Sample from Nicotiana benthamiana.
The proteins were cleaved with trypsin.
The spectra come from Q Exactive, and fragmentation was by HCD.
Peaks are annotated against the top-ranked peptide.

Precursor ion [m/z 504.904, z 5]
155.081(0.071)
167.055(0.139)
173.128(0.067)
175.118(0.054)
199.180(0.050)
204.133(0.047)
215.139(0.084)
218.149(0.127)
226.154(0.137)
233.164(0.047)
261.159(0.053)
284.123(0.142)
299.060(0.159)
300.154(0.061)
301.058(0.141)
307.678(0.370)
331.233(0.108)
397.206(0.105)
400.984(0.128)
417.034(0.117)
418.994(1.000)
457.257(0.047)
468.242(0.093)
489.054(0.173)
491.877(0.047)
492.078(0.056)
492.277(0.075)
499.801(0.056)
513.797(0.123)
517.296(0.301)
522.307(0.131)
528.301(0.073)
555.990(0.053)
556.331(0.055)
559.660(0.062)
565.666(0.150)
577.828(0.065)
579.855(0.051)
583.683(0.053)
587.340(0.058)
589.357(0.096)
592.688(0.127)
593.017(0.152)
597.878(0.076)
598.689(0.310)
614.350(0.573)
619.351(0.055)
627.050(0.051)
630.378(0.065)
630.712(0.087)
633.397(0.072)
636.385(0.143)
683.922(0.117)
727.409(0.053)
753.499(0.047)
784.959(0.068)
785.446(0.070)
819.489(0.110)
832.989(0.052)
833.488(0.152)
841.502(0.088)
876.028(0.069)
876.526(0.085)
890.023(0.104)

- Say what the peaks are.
  218.149 [y2] | 226.154 [b2] | 284.123 [internal PGE] | 300.154 [internal GEL] | 307.678 [y6^2] | 331.233 [y3] | 397.206 [internal LPGE] | 457.257 [b8^2] | 468.242 [internal PGELA] | 513.797 [b9^2] | 517.296 [y5] | 565.666 [b15^3] | 577.828 [b10^2] | 597.878 [y11^2] | 598.689 [b16^3] | 614.350 [y6] | 619.351 [b11-18^2] | 633.397 [y12^2] | 636.385 [b17^3] | 683.922 [y13^2]

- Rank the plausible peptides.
  * KPTITSREIQTAVRLVLPGELAK: 0.99

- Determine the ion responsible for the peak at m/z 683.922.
  It is y13^2 at m/z 683.922: the last 13 residues (TAVRLVLPGELAK), charge 2+.

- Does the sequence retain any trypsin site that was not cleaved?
  Yes, 2; the enzyme did not cut after R7 and R14.

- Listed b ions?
  b2, b8, b9, b10, b15, b16 and b17.

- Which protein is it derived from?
  Histone H2B (LOC104245889, A0A1U7Y9V8, Nicotiana sylvestris), residues 110 to 132 (shared; other genes: 20).